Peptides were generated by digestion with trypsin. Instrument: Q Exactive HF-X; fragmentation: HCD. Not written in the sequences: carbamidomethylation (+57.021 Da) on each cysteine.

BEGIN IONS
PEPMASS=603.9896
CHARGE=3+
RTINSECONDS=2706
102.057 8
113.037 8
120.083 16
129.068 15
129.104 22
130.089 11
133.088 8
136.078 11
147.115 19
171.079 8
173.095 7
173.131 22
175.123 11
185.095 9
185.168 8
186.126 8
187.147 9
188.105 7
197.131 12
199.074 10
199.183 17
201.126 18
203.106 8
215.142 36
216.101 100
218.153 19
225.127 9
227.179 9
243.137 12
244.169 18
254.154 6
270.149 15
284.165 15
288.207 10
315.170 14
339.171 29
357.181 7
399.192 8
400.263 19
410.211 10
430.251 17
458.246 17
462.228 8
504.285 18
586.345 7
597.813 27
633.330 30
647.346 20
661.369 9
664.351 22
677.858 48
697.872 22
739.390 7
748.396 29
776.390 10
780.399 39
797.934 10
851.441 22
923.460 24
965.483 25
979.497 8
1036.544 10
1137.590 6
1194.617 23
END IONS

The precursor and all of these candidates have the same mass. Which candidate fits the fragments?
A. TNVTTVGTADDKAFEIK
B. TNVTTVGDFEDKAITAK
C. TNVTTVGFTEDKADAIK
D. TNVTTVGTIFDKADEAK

D
Compare the matched b and y ions: 12 for A, 11 for B, 10 for C and 15 for D.

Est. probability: 99%
Peak identities: 102.057 imm(E), 120.083 imm(F), 129.104 y1-H2O, 130.089 y1-NH3, 147.115 y1, 188.105 a2, 199.074 b2-NH3, 201.126 y2-NH3, 216.101 b2, 218.153 y2, 315.170 b3, 399.192 b4-NH3, 462.228 y4, 597.813 y11++, 647.346 y12++, 697.872 y13++, 739.390 y14-H2O++, 748.396 y14++, 776.390 y7, 797.934 y15++, 923.460 y8, 1036.544 y9, 1137.590 y10, 1194.617 y11